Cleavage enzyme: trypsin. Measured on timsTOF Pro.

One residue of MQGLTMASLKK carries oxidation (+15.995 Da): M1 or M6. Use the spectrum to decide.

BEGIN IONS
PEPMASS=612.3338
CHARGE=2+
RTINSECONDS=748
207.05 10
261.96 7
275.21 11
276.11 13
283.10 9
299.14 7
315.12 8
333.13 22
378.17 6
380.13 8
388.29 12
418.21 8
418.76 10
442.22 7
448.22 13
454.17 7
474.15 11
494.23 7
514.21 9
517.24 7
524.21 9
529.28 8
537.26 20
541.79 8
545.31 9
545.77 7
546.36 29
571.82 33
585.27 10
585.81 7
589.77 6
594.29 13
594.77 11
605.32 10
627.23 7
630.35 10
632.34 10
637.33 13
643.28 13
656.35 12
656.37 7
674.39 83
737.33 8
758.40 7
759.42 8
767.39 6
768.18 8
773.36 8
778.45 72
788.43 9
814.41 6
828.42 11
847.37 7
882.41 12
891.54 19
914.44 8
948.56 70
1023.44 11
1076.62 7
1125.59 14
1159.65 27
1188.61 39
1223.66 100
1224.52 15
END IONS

Ion evidence (b3 at 333.13, y7 at 778.45 and y9 at 948.56) fits M1, not M6. The site is M1: M[Oxidation]QGLTMASLKK.

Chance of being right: 99%
Labelled peaks: 275.21 y2, 276.11 b2, 333.13 b3, 388.29 y3, 546.36 y5, 778.45 y7, 891.54 y8, 948.56 y9, 1076.62 y10, 1223.66 precursor